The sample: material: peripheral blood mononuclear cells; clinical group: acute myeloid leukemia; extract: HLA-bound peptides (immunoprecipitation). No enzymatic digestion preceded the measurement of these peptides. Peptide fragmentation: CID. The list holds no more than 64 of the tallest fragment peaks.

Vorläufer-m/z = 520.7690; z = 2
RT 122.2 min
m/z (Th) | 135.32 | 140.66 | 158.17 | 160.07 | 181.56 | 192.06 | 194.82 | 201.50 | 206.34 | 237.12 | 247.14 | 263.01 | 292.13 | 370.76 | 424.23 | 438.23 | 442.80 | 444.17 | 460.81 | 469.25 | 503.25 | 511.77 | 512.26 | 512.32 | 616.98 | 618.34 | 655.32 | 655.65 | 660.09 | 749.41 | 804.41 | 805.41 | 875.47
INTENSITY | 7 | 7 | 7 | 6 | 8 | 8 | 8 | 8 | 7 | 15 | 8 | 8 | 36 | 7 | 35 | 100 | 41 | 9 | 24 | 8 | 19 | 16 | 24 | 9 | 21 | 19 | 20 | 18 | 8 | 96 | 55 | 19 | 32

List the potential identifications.
1) YQGRLWAF (confidence 0.90)

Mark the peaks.
- y2, 237.12
- b2, 292.13
- b7++, 438.23
- p-H2O++, 511.77
- p-NH3++, 512.26
- b5, 618.34
- y6, 749.41
- b6, 804.41

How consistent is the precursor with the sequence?
Error -0.5 ppm vs. calculated m/z 520.7693.

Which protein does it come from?
Neutrophil defensin 3 (DEFA3, P59666), residues 85 to 92; the same sequence is also encoded elsewhere (other genes: 1).